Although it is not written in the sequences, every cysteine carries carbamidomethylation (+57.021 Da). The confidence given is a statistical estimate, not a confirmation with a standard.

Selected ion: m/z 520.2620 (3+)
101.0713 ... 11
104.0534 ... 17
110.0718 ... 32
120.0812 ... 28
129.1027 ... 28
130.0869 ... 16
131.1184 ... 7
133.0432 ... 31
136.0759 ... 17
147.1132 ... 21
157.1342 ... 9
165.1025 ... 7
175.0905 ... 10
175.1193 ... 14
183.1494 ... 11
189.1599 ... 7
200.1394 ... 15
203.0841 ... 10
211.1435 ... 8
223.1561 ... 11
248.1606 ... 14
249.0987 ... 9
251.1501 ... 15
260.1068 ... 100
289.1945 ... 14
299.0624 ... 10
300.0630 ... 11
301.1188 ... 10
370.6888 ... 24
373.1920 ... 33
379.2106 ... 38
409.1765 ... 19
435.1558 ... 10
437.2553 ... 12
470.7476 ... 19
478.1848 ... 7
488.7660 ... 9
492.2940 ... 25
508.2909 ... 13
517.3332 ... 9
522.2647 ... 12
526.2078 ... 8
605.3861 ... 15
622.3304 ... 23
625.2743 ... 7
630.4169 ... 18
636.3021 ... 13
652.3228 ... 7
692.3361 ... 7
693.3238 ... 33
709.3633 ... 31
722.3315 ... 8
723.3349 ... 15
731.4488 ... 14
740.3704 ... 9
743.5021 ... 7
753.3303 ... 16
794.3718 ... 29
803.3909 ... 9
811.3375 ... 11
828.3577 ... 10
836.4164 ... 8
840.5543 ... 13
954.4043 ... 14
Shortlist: {"IQHILCTGN(+0.98)LCTK": 0.85}
Modified residues: deamidation on N9; Chemical formula: C65H111N19O21S2; Precursor error: -0.1 ppm; Explained intensity: 29%; Bonds covered: 8 of 12; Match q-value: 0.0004; Order not fixed by the main ion series: I1-H3, N9-C11
Interpreted peaks:
101.0713	imm(Q)
110.0718	imm(H)
129.1027	y1-H2O
130.0869	y1-NH3
133.0432	imm(C(cam))
147.1132	y1
248.1606	y2
379.2106	b3
492.2940	b4
636.3021	y5
693.3238	y6
794.3718	y7
954.4043	y8

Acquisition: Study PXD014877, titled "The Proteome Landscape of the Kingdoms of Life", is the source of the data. The sample: organism: Gallus gallus; fraction: high-pH fraction 7. The proteins had been digested by trypsin. Note that the data were acquired on Q Exactive with HCD fragmentation.